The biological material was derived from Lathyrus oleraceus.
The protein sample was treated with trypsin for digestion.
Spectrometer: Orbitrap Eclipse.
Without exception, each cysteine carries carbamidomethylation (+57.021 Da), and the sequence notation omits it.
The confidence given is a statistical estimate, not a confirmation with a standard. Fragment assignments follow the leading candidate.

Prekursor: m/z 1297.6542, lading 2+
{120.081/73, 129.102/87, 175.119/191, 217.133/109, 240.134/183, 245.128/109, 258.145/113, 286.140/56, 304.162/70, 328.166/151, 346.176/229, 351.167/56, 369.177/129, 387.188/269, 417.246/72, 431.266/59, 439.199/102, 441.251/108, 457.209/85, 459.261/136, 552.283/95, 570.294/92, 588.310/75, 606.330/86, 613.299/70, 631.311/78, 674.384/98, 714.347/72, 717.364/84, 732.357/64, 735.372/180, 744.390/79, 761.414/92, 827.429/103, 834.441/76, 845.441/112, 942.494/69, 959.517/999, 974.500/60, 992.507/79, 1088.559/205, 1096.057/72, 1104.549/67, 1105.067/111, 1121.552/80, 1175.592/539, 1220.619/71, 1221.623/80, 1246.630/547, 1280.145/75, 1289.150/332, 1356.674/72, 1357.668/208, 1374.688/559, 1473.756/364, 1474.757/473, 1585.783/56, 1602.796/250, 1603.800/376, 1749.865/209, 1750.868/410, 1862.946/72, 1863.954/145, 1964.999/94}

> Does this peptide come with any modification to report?
None.

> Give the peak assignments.
175.119 [y1 +R], 304.162 [y2 +E], 417.246 [y3 +L], 674.384 [y6 +GSL], 761.414 [y7 +S], 959.517 [y9 +PT], 1088.559 [y10 +E], 1175.592 [y11 +S], 1246.630 [y12 +A], 1374.688 [y13 +Q], 1473.756 [y14 +V], 1602.796 [y15 +E], 1749.865 [y16 +F], 1862.946 [y17 +L], 258.145 [b2 +EK], 387.188 [b3 +E], 631.311 [b5 +PF], 732.357 [b6 +T], 845.441 [b7 +L], 992.507 [b8 +F], 1121.552 [b9 +E], 1220.619 [b10 +V], 744.390 [y7-NH3], 942.494 [y9-NH3], 1356.674 [y13-H2O], 1357.668 [y13-NH3], 1585.783 [y15-NH3], 1096.057 [y20-NH3++], 240.134 [b2-H2O], 369.177 [b3-H2O], 613.299 [b5-H2O], 714.347 [b6-H2O], 827.429 [b7-H2O], 974.500 [b8-H2O], 1289.150 [p-NH3++], 217.133 [internal-PF-CO], 245.128 [internal-PF], 286.140 [internal-PTS], 328.166 [internal-PFT-H2O], 346.176 [internal-PFT], 459.261 [internal-PFTL], 606.330 [internal-PFTLF], 735.372 [internal-PFTLFE], 120.081 [imm(F)], 1221.623 [b10 13C], 1474.757 [y14 13C], 1603.800 [y15 13C], 1750.868 [y16 13C], 1863.954 [y17 13C]

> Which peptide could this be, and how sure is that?
EKEPFTLFEVQASEPTSGSLLER, very high

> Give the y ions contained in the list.
y1, y2, y3, y6, y7, y9, y10, y11, y12, y13, y14, y15, y16 and y17.